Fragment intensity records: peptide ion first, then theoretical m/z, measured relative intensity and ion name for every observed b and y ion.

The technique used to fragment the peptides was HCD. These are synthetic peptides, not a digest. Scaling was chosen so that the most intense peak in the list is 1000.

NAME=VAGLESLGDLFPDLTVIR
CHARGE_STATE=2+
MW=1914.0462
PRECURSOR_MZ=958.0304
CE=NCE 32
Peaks
171.1128|350 "b2";
175.1190|250 "y1";
228.1343|610 "b3";
288.2030|90 "y2";
341.2183|120 "b4";
387.2714|90 "y3";
470.2609|70 "b5";
488.3191|130 "y4";
557.2930|60 "b6";
601.4032|760 "y5";
670.3770|30 "b7";
716.4301|50 "y6";
727.3985|20 "b8";
813.4828|1000 "y7";
842.4254|50 "b9";
955.5095|10 "b10";
960.5513|520 "y8";
1073.6354|480 "y9";
1188.6624|200 "y10";
1245.6837|880 "y11";
1358.7678|220 "y12";
1445.7998|370 "y13";
1574.8424|180 "y14";
1744.9480|10 "y16"

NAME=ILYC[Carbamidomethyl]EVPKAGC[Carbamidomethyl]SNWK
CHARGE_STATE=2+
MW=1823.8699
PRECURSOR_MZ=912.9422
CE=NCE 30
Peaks
147.1128|20 "y1";
227.1754|170 "b2";
333.1921|70 "y2";
390.2387|70 "b3";
447.2350|20 "y3";
534.2671|20 "y4";
638.3112|20 "y11++";
679.3120|110 "b5";
718.3265|90 "y12++";
751.3192|130 "y6";
778.3804|90 "b6";
799.8582|330 "y13++";
822.3563|90 "y7";
839.8895|20 "b14++";
856.4001|90 "y14++";
1047.5040|1000 "y9";
1074.5652|20 "b9";
1146.5724|130 "y10";
1275.6150|70 "y11";
1435.6456|80 "y12";
1492.6923|20 "b13";
1598.7090|40 "y13"

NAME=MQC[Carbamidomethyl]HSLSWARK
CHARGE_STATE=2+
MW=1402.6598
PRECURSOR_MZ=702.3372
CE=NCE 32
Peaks
147.1128|80 "y1";
260.1064|580 "b2";
303.2139|60 "y2";
374.2510|130 "y3";
420.1370|340 "b3";
492.7723|150 "y8++";
557.1959|130 "b4";
560.3303|150 "y4";
572.7877|680 "y9++";
629.2844|210 "b10++";
636.8170|150 "y10++";
644.2279|130 "b5";
647.3624|470 "y5";
757.3120|90 "b6";
760.4464|390 "y6";
844.3440|80 "b7";
847.4785|1000 "y7";
984.5374|700 "y8";
1144.5680|720 "y9";
1272.6266|70 "y10"

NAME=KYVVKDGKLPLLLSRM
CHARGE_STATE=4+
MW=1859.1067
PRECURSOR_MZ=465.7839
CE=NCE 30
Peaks
150.0583|30 "y1";
253.6414|90 "y4++";
292.1656|30 "b2";
306.1594|20 "y2";
310.1834|40 "y5++";
367.2158|20 "b6++";
376.8974|110 "b10+++";
391.2340|50 "b3";
393.1915|560 "y3";
414.5921|110 "b11+++";
415.2519|100 "y7++";
452.2867|60 "b12+++";
457.6111|20 "y12+++";
459.7740|20 "b8++";
490.3024|70 "b4";
506.2755|1000 "y4";
516.3160|110 "b9++";
564.3521|50 "y10++";
564.8424|90 "b10++";
578.0112|60 "y15+++";
618.3973|10 "b5";
619.3596|510 "y5";
621.3845|290 "b11++";
677.9265|110 "b12++";
685.9130|20 "y12++";
732.4437|60 "y6";
735.4473|10 "y13++";
790.4457|10 "b7";
829.4964|100 "y7";
918.5407|10 "b8";
1031.6248|10 "b9"

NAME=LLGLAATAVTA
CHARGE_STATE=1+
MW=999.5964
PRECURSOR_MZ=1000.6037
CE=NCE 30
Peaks
191.1026|149 "y2";
227.1754|203 "b2";
284.1969|1000 "b3";
290.1711|176 "y3";
397.2809|351 "b4";
468.3181|838 "b5";
539.3552|527 "b6";
640.4028|771 "b7";
711.4399|703 "b8";
810.5084|216 "b9"

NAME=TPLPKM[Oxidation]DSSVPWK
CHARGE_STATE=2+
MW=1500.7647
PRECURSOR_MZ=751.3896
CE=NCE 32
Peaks
147.1128|160 "y1";
199.1077|260 "b2";
312.1918|210 "b3";
333.1921|210 "y2";
409.2445|30 "b4";
430.2449|1000 "y3";
529.3133|30 "y4";
537.3395|10 "b5";
547.2710|40 "y9++";
595.7974|400 "y10++";
616.3453|30 "y5";
652.3394|80 "y11++";
700.8658|50 "y12++";
703.3774|70 "y6";
799.4019|30 "b7";
818.4043|40 "y7";
886.4339|40 "b8";
965.4397|70 "y8";
973.4659|40 "b9";
1072.5343|170 "b10";
1093.5347|40 "y9";
1190.5874|260 "y10";
1303.6715|50 "y11"